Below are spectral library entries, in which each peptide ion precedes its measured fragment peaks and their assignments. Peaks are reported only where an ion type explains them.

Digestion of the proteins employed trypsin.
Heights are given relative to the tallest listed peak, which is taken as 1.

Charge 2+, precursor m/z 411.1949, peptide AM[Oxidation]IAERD
86.097 | 0.226 [imm. L/I]
155.083 | 0.222 [b2-CH4SO]
219.081 | 1.000 [b2]
379.195 | 0.229 [parent-CH4SO(2+)]
419.190 | 0.215 [y3]
490.227 | 0.781 [y4]
Confidence: 0.98

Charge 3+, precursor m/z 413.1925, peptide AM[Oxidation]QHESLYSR
86.097 | 0.531 [imm. L/I]
102.055 | 0.133 [imm. E]
110.072 | 0.555 [imm. H]
136.075 | 0.365 [imm. Y]
175.120 | 0.175 [y1]
262.151 | 0.258 [y2]
425.215 | 1.000 [y3]
538.290 | 0.148 [y4]
551.767 | 0.105 [y9-CH4SO(2+)]
583.761 | 0.131 [y9(2+)]
607.317 | 0.071 [y5-H2O]
625.334 | 0.376 [y5]
754.371 | 0.138 [y6]
891.428 | 0.204 [y7]
1002.472 | 0.524 [y8-NH3]
Confidence: 0.99

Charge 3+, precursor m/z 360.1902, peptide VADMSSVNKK
84.082 | 0.499 [imm. K-NH3]
104.053 | 0.383 [imm. M]
129.102 | 0.326 [y1-H2O]
130.087 | 0.124 [y1-NH3]
143.118 | 0.415 [a2]
147.113 | 0.292 [y1]
171.113 | 0.076 [b2]
286.140 | 0.082 [b3]
342.217 | 0.611 [int. VNK]
389.253 | 0.157 [y3]
490.245 | 0.389 [y9(2+)]
575.353 | 0.182 [y5]
662.381 | 1.000 [y6]
793.422 | 0.263 [y7]
908.452 | 0.211 [y8]
Confidence: 0.99